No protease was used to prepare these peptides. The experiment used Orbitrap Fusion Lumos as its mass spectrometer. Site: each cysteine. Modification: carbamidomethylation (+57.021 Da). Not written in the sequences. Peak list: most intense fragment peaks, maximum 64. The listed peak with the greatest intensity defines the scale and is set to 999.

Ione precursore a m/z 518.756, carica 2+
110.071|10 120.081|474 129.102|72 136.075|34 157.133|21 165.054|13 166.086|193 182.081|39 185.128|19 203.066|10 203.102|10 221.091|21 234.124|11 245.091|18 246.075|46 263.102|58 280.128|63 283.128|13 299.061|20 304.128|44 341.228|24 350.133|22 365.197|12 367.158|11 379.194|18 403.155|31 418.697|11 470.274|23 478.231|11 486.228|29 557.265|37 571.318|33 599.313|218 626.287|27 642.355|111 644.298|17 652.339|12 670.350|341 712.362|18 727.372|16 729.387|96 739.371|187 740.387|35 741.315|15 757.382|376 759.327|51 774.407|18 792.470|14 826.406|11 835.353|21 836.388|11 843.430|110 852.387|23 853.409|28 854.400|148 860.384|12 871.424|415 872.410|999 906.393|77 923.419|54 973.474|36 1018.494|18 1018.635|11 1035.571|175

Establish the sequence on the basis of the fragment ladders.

The precursor m/z of 518.756 at charge 2+ translates to a neutral mass of 1035.497 Da.

y series, read from the C-terminus, beginning at water plus a proton (19.018):
y1 166.086: +147.068 = F
y2 280.128: +114.042 = N
y3 367.158: +87.030 = S
y? 852.387: +485.229 = a stretch that the mass alone does not identify
y? 923.419: +71.032 = A
Going from the last y ion to the whole peptide (MH+): 113.09 = L/I

b ladder as read from the N-terminus, with a proton (1.007) as the base:
b2 185.128: +184.121 = maybe A + L/I; order not shown
b3 341.228: +156.100 = R
b4 470.274: +129.046 = E
b5 599.313: +129.039 = E
b6 670.350: +71.037 = A
b7 757.382: +87.032 = S
b8 871.424: +114.042 = N
Remaining mass between the last b ion and MH+ - H2O: 147.07 = F

This spectrum was matched to IAREEASNF, which has a computed mass of 1035.499 Da. Note that the steps do not separate L from I.

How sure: 0.99
Fragment assignments: y1 at 166.086 | y2 at 280.128 | y3 at 367.158 | y7 at 852.387 | y8 at 923.419 | b2 at 185.128 | b3 at 341.228 | b4 at 470.274 | b5 at 599.313 | b6 at 670.350 | b7 at 757.382 | b7^2+ at 379.194 | b8 at 871.424 | y2-NH3 at 263.102 | y3-NH3 at 350.133 | y7-NH3 at 835.353 | y8-NH3 at 906.393 | b6-H2O at 652.339 | b7-H2O at 739.371 | b8-H2O at 853.409 | b8-NH3 at 854.400 | a2 at 157.133 | a5 at 571.318 | a6 at 642.355 | a7 at 729.387 | a8 at 843.430 | int(AREE) at 486.228 | imm F at 120.081